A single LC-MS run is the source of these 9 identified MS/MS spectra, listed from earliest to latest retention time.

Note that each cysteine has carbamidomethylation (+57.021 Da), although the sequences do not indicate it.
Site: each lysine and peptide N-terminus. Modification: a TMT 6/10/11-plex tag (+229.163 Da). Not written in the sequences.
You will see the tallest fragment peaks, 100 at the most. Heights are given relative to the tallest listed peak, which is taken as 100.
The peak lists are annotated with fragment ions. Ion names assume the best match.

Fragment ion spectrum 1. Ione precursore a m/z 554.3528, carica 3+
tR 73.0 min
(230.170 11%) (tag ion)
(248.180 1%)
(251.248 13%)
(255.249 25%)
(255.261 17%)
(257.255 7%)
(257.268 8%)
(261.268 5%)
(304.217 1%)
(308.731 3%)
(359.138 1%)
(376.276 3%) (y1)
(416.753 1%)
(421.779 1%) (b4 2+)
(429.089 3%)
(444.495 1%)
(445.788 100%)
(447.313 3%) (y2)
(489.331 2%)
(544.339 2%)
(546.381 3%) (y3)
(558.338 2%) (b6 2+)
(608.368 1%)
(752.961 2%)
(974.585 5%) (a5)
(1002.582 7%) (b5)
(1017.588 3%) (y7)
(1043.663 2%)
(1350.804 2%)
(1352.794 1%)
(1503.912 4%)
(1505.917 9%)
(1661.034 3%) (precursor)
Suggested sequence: GKPTCIVAK
P(correct): 0.90
Intensity explained: 16%
Neutral mass: 1660.037 Da
Stretches of unproven order: G1-K2, P3-T4

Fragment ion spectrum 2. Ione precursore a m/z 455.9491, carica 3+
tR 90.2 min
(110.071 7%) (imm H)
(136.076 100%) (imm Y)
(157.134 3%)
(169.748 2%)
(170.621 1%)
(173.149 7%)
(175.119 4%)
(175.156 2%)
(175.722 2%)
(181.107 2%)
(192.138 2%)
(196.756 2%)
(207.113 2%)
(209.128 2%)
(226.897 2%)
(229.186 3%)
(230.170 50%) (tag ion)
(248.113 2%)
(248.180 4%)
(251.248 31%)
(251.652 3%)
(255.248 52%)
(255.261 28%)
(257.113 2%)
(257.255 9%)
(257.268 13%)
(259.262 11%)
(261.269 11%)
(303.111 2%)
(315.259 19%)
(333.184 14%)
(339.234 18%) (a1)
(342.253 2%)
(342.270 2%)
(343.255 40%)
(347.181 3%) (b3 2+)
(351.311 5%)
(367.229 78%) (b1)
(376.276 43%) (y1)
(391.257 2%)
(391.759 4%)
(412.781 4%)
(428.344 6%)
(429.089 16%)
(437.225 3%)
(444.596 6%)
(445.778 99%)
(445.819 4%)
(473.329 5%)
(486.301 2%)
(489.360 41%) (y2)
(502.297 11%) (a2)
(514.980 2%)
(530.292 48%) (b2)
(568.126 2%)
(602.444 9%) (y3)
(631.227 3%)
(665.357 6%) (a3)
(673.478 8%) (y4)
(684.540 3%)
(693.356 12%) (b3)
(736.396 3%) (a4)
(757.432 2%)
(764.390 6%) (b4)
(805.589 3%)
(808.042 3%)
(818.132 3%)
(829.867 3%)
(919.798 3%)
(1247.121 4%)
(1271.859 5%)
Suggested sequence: HYYALLK
P(correct): 0.99
Intensity explained: 49%
Neutral mass: 1364.825 Da
Stretches of unproven order: none

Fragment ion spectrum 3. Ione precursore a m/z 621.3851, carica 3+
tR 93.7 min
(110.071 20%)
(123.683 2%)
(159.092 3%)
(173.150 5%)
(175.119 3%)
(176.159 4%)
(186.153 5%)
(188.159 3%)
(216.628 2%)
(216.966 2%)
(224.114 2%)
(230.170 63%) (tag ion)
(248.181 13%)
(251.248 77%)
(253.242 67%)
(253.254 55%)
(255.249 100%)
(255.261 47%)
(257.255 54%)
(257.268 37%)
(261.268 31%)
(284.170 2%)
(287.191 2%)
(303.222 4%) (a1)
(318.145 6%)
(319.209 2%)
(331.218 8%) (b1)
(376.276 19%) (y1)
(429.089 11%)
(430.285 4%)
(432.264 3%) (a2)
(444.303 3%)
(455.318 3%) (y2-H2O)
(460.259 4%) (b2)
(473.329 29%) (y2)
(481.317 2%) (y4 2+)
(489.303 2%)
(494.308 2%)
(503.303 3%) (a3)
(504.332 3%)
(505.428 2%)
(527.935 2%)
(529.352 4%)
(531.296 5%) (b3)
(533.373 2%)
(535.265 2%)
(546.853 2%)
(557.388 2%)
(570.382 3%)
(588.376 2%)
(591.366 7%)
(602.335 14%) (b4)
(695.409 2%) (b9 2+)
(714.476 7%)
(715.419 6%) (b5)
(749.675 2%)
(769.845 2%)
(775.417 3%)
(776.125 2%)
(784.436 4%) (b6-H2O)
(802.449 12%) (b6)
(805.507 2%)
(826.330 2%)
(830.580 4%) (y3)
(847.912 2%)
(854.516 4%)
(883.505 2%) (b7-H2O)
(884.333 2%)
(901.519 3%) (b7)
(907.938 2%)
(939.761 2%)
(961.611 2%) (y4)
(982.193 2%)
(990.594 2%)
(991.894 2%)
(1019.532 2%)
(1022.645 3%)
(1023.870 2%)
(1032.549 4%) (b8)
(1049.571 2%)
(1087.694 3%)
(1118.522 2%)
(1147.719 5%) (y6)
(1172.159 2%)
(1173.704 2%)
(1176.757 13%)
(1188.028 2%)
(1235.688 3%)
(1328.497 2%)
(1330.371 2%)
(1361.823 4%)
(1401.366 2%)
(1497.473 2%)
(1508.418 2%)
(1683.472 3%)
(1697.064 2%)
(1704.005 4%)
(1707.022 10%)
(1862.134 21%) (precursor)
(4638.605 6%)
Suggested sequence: TEAAISVMKPK
P(correct): 0.90
Intensity explained: 24%
Source protein: Zinc finger protein 185-like (A0A3Q2GQT5)
Neutral mass: 1861.133 Da
Stretches of unproven order: none

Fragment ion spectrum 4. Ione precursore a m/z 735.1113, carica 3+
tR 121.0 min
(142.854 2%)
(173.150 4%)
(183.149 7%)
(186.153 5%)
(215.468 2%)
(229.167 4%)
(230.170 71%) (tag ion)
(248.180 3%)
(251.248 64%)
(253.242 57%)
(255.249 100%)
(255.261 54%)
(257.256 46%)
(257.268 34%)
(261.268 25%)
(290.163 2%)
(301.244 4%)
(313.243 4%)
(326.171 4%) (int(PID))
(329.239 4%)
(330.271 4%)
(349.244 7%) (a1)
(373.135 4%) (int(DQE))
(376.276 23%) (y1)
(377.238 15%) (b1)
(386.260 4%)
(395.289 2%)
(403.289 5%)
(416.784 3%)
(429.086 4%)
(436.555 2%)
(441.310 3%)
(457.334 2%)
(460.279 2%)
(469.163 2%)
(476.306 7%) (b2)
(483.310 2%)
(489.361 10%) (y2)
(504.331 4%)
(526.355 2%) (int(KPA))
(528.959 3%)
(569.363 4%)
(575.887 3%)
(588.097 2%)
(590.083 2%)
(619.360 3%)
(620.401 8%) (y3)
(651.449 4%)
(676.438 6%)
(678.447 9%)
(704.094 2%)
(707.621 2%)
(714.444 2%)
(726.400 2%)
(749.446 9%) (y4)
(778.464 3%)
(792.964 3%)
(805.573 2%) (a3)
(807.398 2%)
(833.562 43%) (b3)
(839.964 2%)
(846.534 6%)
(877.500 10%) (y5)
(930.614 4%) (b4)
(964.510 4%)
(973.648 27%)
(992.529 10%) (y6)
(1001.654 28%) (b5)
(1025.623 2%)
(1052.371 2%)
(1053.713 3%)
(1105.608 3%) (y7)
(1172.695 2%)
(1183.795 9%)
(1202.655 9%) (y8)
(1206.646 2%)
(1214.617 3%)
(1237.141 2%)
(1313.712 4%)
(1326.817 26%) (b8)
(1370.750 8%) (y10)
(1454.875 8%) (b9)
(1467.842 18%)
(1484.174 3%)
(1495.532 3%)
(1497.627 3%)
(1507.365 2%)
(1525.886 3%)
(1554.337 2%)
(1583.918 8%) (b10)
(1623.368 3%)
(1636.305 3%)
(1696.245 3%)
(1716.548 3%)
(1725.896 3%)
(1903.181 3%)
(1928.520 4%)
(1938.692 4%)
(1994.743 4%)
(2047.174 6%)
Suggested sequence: FVKPAPIDQEMLK
P(correct): 0.99
Intensity explained: 33%
Source protein: Serine--tRNA ligase, cytoplasmic (A0A3Q2ECX2)
Neutral mass: 2202.312 Da
Stretches of unproven order: none

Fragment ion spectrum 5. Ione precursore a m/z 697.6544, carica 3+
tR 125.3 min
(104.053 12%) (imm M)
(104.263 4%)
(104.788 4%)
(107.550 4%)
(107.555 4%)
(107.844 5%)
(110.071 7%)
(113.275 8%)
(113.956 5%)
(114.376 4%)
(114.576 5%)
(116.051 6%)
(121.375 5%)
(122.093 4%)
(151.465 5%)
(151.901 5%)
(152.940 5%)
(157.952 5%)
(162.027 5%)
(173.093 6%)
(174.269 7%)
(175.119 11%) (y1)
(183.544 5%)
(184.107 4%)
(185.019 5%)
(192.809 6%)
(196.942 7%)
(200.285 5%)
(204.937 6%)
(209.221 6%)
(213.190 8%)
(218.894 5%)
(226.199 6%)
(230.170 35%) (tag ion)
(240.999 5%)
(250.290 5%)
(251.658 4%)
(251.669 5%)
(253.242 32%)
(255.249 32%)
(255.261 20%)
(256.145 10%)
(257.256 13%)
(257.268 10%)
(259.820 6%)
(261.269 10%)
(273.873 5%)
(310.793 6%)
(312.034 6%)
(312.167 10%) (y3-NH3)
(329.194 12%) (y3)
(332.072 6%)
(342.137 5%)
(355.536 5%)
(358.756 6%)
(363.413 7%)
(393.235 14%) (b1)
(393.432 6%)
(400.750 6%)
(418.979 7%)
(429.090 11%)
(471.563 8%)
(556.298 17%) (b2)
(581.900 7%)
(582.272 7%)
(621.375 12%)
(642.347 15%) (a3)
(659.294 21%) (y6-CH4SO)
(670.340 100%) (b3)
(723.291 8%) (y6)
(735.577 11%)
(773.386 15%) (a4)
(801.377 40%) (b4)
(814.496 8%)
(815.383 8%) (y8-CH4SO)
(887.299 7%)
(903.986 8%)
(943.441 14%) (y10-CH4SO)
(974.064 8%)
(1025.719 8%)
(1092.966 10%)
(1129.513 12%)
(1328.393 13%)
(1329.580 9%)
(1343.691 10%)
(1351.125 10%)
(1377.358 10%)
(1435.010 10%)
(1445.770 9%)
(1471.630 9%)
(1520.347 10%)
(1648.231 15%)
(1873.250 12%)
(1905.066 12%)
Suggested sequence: YYNMPWGAGVSM[+15.9949]CPGR
P(correct): 0.90
Intensity explained: 34%
Source protein: Cytochrome P450 family 8 subfamily B member 1, tandem duplicate 2 (A0A3Q2ECB1)
Neutral mass: 2089.941 Da
Stretches of unproven order: P5-V10, S11-C13, P14-G15

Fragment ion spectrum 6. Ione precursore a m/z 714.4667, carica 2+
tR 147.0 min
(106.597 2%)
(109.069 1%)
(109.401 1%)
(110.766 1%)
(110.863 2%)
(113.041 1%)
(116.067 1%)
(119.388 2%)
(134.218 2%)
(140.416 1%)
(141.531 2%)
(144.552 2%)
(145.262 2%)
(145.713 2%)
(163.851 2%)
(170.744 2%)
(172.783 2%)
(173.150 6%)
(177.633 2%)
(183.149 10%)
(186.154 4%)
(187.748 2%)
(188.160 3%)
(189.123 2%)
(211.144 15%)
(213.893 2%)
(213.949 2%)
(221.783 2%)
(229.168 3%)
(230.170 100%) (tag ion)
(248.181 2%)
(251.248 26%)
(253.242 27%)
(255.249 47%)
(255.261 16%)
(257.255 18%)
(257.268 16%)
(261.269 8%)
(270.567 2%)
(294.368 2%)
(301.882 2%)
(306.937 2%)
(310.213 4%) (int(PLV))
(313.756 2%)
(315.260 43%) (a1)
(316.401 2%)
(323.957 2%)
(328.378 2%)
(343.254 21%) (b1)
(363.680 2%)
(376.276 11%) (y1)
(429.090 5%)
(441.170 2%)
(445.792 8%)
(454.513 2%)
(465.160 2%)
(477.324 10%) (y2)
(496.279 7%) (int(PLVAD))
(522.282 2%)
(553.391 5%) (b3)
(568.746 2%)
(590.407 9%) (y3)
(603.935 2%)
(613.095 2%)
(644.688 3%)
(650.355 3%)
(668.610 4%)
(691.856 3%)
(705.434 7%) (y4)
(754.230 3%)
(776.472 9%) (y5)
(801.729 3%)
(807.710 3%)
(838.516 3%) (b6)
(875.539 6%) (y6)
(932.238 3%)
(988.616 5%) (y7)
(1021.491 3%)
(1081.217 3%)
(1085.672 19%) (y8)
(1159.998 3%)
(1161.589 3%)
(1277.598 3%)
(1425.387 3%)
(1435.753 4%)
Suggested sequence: IPLVADLTK
P(correct): 0.99
Intensity explained: 44%
Source protein: Peroxiredoxin-1 (A0A3Q2E1H5)
Neutral mass: 1426.919 Da
Stretches of unproven order: none

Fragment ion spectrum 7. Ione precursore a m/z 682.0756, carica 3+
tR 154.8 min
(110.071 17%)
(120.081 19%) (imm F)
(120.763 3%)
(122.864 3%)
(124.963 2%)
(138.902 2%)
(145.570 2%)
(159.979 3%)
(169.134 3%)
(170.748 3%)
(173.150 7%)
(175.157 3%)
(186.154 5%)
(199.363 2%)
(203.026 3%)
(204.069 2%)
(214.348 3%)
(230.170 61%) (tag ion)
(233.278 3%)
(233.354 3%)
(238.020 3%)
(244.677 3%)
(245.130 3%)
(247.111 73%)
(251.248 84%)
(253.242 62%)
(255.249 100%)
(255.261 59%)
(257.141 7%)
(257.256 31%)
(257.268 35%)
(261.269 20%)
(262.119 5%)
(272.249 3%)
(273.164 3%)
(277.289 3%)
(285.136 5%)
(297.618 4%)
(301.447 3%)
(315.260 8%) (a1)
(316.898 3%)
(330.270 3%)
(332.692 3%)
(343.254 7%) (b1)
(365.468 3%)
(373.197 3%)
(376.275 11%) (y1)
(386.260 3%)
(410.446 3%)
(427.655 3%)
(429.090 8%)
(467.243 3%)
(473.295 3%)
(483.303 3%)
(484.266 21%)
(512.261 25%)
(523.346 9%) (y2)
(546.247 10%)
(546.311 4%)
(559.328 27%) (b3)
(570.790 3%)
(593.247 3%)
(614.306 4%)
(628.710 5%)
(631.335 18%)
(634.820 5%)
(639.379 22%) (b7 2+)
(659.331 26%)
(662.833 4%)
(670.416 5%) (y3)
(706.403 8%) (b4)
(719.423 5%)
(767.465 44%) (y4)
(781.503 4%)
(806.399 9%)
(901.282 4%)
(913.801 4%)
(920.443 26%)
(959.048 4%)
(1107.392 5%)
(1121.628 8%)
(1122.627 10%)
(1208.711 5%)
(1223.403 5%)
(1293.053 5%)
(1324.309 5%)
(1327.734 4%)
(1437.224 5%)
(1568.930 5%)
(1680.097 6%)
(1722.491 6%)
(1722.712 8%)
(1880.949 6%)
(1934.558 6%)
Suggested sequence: LTDFVKDPFFK
P(correct): 0.90
Intensity explained: 20%
Neutral mass: 2043.205 Da
Stretches of unproven order: T2-D3, V5-D7

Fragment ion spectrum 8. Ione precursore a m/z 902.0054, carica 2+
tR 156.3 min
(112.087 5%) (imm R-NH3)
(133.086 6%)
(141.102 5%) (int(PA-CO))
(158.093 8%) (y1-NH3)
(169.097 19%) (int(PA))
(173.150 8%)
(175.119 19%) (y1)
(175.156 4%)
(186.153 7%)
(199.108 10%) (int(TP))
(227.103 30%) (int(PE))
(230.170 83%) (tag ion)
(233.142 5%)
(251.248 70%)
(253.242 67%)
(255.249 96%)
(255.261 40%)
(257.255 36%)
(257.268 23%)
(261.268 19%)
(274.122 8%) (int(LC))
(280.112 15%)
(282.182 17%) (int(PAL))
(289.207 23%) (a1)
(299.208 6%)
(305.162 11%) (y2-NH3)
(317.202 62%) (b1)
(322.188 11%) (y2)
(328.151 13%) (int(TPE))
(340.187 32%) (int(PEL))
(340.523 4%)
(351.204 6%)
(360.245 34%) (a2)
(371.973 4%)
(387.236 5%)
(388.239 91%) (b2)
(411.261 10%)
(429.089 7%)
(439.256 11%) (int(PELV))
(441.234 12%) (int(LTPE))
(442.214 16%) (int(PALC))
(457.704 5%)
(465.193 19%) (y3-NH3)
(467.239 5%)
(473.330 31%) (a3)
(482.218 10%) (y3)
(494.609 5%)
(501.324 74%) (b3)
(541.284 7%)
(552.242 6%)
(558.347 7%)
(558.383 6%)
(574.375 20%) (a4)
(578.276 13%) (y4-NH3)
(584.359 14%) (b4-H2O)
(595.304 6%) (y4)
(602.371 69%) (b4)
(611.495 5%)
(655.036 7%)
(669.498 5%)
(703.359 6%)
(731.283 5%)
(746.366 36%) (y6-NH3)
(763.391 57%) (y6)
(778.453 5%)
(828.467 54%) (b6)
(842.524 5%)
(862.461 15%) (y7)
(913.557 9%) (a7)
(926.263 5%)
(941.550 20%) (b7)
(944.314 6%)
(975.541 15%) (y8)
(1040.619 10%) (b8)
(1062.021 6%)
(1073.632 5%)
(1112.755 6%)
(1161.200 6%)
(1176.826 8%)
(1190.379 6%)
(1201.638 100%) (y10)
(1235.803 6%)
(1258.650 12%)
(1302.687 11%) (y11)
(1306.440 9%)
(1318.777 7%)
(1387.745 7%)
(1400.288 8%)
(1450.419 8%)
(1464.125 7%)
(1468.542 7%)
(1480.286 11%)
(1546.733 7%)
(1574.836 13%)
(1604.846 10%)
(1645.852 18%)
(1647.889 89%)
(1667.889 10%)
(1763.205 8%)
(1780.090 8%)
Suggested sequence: SALTPELVPALCFR
P(correct): 0.99
Intensity explained: 58%
Source protein: Family with sequence similarity 120 member C (A0A3Q2CRZ1)
Neutral mass: 1801.996 Da
Stretches of unproven order: P5-E6, P9-A10

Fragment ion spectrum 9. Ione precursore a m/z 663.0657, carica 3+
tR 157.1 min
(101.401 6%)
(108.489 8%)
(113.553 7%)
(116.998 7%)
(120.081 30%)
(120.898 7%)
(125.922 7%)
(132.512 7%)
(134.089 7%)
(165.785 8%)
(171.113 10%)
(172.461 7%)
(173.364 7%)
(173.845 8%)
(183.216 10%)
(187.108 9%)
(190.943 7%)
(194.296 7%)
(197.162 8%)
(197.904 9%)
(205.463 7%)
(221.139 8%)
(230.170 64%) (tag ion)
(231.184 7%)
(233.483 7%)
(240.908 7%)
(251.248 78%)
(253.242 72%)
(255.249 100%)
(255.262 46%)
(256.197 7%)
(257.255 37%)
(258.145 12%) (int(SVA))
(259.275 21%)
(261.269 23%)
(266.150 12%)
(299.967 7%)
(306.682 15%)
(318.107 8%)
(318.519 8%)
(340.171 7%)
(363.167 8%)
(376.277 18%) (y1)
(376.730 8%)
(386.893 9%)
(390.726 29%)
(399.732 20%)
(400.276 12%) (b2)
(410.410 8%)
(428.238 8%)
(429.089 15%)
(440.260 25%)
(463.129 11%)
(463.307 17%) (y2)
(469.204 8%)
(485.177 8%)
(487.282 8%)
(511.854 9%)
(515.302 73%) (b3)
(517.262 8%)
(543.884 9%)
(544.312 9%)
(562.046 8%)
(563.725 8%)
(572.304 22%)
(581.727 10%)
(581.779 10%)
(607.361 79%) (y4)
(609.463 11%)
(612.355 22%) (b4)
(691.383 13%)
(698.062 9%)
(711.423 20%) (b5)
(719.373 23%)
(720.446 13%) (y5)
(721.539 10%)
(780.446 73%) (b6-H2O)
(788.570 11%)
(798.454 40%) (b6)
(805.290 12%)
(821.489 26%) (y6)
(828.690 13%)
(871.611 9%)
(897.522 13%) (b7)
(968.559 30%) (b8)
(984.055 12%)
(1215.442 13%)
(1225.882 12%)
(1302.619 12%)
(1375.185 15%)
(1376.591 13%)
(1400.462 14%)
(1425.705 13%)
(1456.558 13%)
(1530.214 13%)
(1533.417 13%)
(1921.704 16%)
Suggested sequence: AVDPVSVAVVTLGSSK
P(correct): 0.99
Intensity explained: 30%
Source protein: Nucleoporin 210 (A0A3Q2GIV8)
Neutral mass: 1986.175 Da
Stretches of unproven order: A1-V2, G13-S14

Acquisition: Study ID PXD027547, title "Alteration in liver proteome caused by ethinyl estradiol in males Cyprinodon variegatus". The sample was sourced from Cyprinodon variegatus. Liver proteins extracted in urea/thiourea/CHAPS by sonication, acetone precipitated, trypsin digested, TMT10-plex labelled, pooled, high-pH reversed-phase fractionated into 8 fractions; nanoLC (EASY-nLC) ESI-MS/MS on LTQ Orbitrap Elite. Sample details: run type: fraction series; material: liver; sex: male; TMT mix: 5 ethinyl estradiol 100 ng/L pools and 5 solvent control (DMSO) pools; time: 7 days exposure. The protease here was trypsin. Spectra were acquired on LTQ Orbitrap Elite.